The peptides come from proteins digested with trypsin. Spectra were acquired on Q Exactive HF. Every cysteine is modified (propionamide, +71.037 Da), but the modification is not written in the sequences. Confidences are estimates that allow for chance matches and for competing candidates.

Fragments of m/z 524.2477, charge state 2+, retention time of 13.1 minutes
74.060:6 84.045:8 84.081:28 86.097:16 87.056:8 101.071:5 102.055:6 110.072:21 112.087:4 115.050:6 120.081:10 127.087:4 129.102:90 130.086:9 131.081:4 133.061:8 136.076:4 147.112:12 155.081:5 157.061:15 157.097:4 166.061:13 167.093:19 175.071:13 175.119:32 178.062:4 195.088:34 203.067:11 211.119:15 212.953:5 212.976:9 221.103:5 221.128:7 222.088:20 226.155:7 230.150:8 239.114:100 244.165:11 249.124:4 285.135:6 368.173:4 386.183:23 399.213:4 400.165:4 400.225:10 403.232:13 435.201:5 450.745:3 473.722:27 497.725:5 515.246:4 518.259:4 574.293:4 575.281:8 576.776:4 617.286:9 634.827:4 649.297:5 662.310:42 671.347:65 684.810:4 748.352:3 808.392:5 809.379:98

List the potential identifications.
THFSGDVQ(+0.98)R (prob. 0.98)

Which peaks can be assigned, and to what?
  74.060 a1
  110.072 imm. H
  112.087 imm. R-NH3
  120.081 imm. F
  175.119 y1
  211.119 a2
  221.103 b2-H2O
  239.114 b2
  285.135 internal HF
  368.173 b3-H2O
  386.183 b3
  403.232 y3
  473.722 y8^2+
  515.246 prec-H2O^2+
  518.259 y4
  575.281 y5
  662.310 y6
  809.379 y7